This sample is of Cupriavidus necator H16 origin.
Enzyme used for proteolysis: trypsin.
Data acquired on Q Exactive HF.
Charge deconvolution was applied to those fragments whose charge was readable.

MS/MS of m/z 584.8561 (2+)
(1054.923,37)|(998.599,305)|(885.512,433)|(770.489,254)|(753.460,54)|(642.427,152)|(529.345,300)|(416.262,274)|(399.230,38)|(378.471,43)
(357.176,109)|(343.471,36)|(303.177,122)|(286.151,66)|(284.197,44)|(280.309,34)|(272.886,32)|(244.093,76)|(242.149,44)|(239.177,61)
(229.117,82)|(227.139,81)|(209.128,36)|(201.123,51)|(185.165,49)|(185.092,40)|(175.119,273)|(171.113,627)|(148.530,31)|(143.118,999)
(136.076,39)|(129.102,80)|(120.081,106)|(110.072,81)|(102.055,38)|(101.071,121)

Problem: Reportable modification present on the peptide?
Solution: None.

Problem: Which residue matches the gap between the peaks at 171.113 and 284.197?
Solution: The gap equals 113.084 and corresponds to leucine or isoleucine (L/I), which has a residue mass of 113.084.

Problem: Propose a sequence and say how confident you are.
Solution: AVLDQLILQR - near certain

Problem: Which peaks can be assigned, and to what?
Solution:
- imm(Q), 101.071
- a_2, 143.118
- b_2, 171.113
- y_1, 175.119
- LD-CO internal, 201.123
- LD internal, 229.117
- QL internal, 242.149
- DQ internal, 244.093
- b_3, 284.197
- y_2-NH3, 286.151
- y_2, 303.177
- LDQ internal, 357.176
- y_3, 416.262
- y_4, 529.345
- y_5, 642.427
- y_6, 770.489
- y_7, 885.512
- y_8, 998.599

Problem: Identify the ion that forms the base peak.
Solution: m/z 143.118, ion a_2, the first 2 residues (AV), charge 1+, minus CO.

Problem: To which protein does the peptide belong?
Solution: Periplasmic chaperone PpiD (H16_A1499, Q0KBJ0), residues 87 to 96.